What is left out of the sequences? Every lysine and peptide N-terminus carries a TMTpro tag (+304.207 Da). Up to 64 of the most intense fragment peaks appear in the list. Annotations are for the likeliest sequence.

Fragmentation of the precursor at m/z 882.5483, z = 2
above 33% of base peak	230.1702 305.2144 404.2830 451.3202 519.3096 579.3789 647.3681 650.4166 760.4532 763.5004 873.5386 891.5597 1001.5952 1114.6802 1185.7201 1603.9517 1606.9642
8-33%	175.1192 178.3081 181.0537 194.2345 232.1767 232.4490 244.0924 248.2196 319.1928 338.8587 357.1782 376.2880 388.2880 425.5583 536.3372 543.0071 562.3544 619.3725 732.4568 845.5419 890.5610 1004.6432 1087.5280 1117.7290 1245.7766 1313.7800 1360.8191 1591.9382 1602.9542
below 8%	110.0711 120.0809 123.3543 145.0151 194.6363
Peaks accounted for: y1 451.3202; y2 579.3789; y3 650.4166; y4 763.5004; y5 891.5597; y6 1004.6432; y7 1117.7290; y8 1245.7766; y9 1360.8191; b1 404.2830; b2 519.3096; b3 647.3681; b4 760.4532; b5 873.5386; b6 1001.5952; b7 1114.6802; b8 1185.7201; b9 1313.7800; y2-17 562.3544; a1 376.2880; a3 619.3725; a4 732.4568; a5 845.5419; internal-DQ 244.0924; internal-DQL 357.1782; cleaved tag 305.2144
Possible sequences:
1. VDQLLQLAQK (high, 99%)
Modifications: only the fixed ones; Elemental formula: C67[13C]14H140N16[15N]4O22; Bond coverage: 9 of 9; Protein's organism: Mus musculus; Order not shown by the fragments: none

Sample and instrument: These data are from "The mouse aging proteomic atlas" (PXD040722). Sample origin: Mus musculus. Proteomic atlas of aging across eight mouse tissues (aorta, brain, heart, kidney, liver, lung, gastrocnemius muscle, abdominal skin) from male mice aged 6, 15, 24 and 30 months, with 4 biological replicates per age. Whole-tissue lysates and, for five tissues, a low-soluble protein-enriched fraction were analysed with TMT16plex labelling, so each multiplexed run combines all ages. Tissue pulverised in liquid nitrogen; whole-tissue lysate in Laemmli buffer or low-soluble fraction after SDS/water washes; S-Trap trypsin digestion, TMT16plex labelling, high-pH RP fractionation; nano-LC C18 on Orbitrap Fusion Lumos, positive DDA. enzyme=trypsin. The instrument in this experiment was Orbitrap Fusion Lumos.